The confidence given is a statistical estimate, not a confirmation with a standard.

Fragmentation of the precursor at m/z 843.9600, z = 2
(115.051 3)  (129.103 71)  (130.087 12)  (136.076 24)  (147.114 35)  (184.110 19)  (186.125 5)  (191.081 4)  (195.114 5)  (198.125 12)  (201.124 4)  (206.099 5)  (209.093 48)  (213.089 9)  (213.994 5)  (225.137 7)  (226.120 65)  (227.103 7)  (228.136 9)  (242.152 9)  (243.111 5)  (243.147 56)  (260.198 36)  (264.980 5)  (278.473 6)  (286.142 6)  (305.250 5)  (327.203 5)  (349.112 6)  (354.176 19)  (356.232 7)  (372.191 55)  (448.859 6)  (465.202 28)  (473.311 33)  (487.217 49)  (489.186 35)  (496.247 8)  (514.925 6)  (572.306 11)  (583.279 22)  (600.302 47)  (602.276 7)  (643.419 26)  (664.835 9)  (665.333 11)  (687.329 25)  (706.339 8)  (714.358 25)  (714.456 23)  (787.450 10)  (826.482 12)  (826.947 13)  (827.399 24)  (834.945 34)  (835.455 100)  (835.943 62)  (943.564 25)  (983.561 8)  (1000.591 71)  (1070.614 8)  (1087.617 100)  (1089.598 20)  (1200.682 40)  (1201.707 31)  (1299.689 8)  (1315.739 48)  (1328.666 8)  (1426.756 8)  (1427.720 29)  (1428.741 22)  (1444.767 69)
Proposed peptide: NKEDLSGTQAGLNVIK
Conf.: 99%
Modified residues: none; Elemental formula: C71H123N21O26; Matched intensity: 70%; Protein: Cilia- and flagella-associated protein 298 (CFAP298, P57076); Measured neutral mass: 1685.905 Da
Fragment assignments: 129.103 -> y1-H2O | 130.087 -> y1-NH3 | 147.114 -> y1 | 201.124 -> internal-LS | 225.137 -> b2-H2O | 226.120 -> b2-NH3 | 228.136 -> internal-LN | 242.152 -> internal-AGL | 243.147 -> b2 | 260.198 -> y2 | 327.203 -> internal-LNV | 354.176 -> b3-H2O | 372.191 -> b3 | 473.311 -> y4 | 487.217 -> b4 | 572.306 -> a5 | 583.279 -> b5-NH3 | 600.302 -> b5 | 643.419 -> y6 | 664.835 -> b13²⁺ | 665.333 -> b13²⁺ isotope | 687.329 -> b6 | 714.358 -> b14²⁺ | 714.456 -> y7 | 827.399 -> b8-H2O | 834.945 -> precursor-H2O²⁺ | 835.455 -> precursor-NH3²⁺ | 943.564 -> y9 | 983.561 -> y10-NH3 | 1000.591 -> y10 | 1087.617 -> y11 | 1315.739 -> y13 | 1328.666 -> b13 | 1426.756 -> y14-H2O | 1427.720 -> b14 | 1444.767 -> y14

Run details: Origin (species): Homo sapiens. Fragmentation | HCD.